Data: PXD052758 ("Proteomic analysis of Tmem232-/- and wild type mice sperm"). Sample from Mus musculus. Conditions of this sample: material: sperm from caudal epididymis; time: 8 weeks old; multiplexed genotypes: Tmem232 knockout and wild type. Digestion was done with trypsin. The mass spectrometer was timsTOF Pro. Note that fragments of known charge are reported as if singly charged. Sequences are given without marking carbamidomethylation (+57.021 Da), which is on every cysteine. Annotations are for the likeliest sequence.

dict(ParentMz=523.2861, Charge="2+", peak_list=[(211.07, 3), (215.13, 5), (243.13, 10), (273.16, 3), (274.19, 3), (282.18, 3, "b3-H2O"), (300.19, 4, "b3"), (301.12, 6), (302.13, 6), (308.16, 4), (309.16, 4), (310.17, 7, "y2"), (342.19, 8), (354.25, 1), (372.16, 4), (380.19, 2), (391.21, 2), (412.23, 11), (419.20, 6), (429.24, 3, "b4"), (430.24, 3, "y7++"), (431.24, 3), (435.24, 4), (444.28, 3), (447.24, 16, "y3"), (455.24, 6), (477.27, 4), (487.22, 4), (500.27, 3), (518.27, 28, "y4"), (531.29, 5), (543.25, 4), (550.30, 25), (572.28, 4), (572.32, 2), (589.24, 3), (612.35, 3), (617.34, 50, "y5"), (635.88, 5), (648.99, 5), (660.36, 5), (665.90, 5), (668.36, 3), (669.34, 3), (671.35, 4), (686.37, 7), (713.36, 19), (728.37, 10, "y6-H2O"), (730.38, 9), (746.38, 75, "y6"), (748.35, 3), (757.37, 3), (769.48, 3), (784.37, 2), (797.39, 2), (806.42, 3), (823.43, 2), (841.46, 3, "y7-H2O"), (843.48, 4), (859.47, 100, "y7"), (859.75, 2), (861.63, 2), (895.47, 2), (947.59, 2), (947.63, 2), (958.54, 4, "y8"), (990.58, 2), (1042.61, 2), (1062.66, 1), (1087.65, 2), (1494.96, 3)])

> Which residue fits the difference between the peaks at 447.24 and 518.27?
Peak-to-peak difference 71.03; matches alanine (A), residue mass 71.04.

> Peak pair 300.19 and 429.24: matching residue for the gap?
With a residue mass of 129.04, glutamate (E) matches the gap of 129.05.

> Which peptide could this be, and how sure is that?
SVLEVAHYK
Assignment confidence: 0.99
Not ruled out: none

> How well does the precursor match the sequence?
The calculated m/z comes out at 523.2875, for an error of -2.6 ppm.

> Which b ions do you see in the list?
b3 and b4.

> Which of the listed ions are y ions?
y2, y3, y4, y5, y6, y7 and y8.